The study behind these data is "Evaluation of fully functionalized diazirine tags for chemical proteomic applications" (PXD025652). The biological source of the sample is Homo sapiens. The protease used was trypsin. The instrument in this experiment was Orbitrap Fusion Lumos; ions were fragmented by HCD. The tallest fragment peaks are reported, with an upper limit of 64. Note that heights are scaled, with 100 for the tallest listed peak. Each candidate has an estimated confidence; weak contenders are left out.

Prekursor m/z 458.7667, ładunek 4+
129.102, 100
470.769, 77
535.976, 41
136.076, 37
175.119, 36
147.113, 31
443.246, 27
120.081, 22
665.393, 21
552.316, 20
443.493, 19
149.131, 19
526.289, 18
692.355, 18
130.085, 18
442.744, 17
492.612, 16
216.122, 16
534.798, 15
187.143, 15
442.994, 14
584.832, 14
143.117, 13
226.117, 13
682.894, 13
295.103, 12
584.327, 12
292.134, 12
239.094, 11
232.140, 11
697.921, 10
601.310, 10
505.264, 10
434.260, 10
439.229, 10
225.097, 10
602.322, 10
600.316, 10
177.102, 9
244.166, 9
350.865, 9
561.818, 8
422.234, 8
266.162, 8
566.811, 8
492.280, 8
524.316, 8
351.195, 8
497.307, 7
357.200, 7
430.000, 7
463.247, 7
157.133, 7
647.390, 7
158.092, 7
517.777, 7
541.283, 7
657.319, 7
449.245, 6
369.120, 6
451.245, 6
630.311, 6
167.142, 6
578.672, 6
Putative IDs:
1. SHTILLVQPTKRPEGR, 0.99
Chemical formula: C80H138N26O23 | Theoretical neutral mass: 1831.0428 Da | Precursor mass error: -2.8 ppm | Share of listed intensity explained: 27% | Bond coverage: 8 of 15 | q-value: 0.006 | Protein match: Enhancer of rudimentary homolog (ERH, P84090) | Residues: 2-17 | Organism: Homo sapiens | Residues whose order the peaks leave open: S1-H2, T3-I4, P9-E14
Matched peaks:
y1 175.119
y2 232.140
y8 2+ 470.769
y9 2+ 534.798
y10 2+ 584.327
b2 225.097
b4 439.229
b5 552.316
b6 665.393
y1-NH3 158.092
y9-NH3 2+ 526.289
b6-H2O 647.390
a5 524.316
y10 2+ isotope 584.832